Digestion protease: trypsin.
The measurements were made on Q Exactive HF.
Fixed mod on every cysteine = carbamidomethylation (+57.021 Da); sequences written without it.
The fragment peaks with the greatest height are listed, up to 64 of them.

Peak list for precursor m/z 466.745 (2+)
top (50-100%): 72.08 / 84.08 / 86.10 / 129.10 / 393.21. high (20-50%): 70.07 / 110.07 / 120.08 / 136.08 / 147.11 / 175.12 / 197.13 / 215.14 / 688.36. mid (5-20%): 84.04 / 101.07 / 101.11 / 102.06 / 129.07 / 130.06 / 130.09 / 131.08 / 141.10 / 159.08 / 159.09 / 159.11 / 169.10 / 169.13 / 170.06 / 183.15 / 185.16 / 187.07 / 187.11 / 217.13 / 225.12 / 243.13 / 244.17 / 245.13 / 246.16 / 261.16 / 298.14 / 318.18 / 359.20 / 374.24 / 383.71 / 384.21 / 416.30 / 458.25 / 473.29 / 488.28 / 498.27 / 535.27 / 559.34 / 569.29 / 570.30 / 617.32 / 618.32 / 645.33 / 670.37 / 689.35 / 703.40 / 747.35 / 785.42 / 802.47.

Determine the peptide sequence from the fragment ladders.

With a charge of 2+, the precursor at m/z 466.745 amounts to 931.475 Da as a neutral molecule.

y series (read from the C-terminus; start 19.018, water plus a proton):
y1 147.11: +128.09 = K
y2 261.16: +114.05 = N
y3 318.18: +57.02 = G
y5 488.28: +170.10 = tentatively A + V, or G + L/I, order unknown
y6 617.32: +129.04 = E
y7 688.36: +71.04 = A
y8 785.42: +97.06 = P
Step from the final y ion to the whole peptide (MH+): 147.06 = F

Partial sequence: FPAE[170.10]GNK.

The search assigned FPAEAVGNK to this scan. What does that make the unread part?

170.10 Da is AV, whose residues add up to 170.106.
Peptide mass: 931.476 Da (calculated).

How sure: near certain
Annotated peaks:
ion	m/z
Imm-P	70.07
Imm-V	72.08
Imm-E-18	84.04
Imm-K-17	84.08
Imm-K	101.11
Imm-E	102.06
Imm-F	120.08
y1-18	129.10
y1-17	130.09
y1	147.11
a2	217.13
b2	245.13
y2	261.16
internal PAE	298.14
y3	318.18
y8(2+)	393.21
y5	488.28
y6	617.32
y7	688.36
y8	785.42